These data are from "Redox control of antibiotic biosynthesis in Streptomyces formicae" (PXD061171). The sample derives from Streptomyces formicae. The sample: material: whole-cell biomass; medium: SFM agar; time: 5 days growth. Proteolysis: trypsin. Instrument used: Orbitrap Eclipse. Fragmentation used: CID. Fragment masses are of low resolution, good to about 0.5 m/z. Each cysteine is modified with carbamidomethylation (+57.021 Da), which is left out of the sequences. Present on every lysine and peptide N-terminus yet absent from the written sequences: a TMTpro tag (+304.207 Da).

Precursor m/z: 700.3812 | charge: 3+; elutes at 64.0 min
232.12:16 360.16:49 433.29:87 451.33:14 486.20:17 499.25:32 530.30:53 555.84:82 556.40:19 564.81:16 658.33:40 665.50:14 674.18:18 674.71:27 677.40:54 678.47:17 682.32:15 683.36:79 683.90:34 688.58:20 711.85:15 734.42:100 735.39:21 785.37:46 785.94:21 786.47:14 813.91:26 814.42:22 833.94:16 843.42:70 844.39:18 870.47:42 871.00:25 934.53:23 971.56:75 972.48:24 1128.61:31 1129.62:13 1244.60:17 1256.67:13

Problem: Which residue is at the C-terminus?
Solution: R, arginine.

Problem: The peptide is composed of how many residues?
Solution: 17 residues in total.

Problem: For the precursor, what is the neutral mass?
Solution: Multiplying (m/z − 1.00728) by 3 gives a neutral mass of 2098.122 Da.

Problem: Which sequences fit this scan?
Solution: QPFGPPSIQGQQGIQGR
Confidence: 99%

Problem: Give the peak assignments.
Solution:
y2+: 232.12
y3+: 360.16
b1+: 433.29
y9++: 486.20
y5+ or b2+: 530.30
b8-H2O++: 555.84
b8++: 564.81
y6+: 658.33
b3+: 677.40
b3+ isotope: 678.47
y13++: 683.36
y14++: 711.85
b4+: 734.42
b4+ isotope: 735.39
y15++ or b12++: 785.37
b13++: 813.91
y16++: 833.94
y8+: 843.42
y8+ isotope: 844.39
b14++: 870.47
b15++: 934.53
y9+: 971.56
y9+ isotope: 972.48
b8+: 1128.61
b8+ isotope: 1129.62
b9+: 1256.67

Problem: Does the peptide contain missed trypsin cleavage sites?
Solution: Missed cleavages: none.

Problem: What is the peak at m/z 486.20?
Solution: For m/z 486.20, the assignment is y9++: the last 9 residues (QGQQGIQGR), charge 2+.